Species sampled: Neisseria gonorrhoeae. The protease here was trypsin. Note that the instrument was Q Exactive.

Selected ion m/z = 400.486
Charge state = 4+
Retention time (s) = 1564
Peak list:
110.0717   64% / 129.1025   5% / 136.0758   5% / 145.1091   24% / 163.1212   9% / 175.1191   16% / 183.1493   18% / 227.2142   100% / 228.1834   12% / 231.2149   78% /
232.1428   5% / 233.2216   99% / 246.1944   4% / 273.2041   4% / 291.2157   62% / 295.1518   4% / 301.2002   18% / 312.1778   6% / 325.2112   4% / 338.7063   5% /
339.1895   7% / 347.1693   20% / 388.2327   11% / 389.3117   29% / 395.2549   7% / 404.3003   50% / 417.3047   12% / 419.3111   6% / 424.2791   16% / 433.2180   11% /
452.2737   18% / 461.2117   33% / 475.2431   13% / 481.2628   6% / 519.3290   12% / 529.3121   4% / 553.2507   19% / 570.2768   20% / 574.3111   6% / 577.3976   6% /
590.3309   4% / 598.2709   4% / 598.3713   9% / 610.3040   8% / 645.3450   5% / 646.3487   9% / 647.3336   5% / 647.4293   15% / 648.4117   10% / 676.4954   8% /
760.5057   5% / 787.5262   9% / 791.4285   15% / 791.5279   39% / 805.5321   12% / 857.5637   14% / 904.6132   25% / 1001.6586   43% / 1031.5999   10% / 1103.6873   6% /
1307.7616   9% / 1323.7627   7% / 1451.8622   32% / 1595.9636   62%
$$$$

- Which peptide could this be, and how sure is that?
  #1 [iTRAQ4plex]-SDNHPIK[iTRAQ4plex]DLK[iTRAQ4plex] | almost certain, 99%

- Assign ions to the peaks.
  {"y1 +K[iTRAQ4plex]": 291.2157, "y2 +L": 404.3003, "y3 +D": 519.3290, "y4 +K[iTRAQ4plex]": 791.5279, "y5 +I": 904.6132, "y6 +P": 1001.6586, "b1 +[iTRAQ4plex]-S": 232.1428, "b2 +D": 347.1693, "b3 +N": 461.2117, "b4 +H": 598.2709, "y1-H2O": 273.2041, "b9-NH3(2+)": 646.3487, "a3": 433.2180, "a4": 570.2768, "internal-PIK[iTRAQ4plex]D": 598.3713, "imm. H": 110.0717, "whole tag": 145.1091}

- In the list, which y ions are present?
  y1, y2, y3, y4, y5 and y6.

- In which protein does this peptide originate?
  Type I restriction enzyme endonuclease subunit (hsdR, A0AB74ES74), residues 232 to 241 (shared; other genes: 3).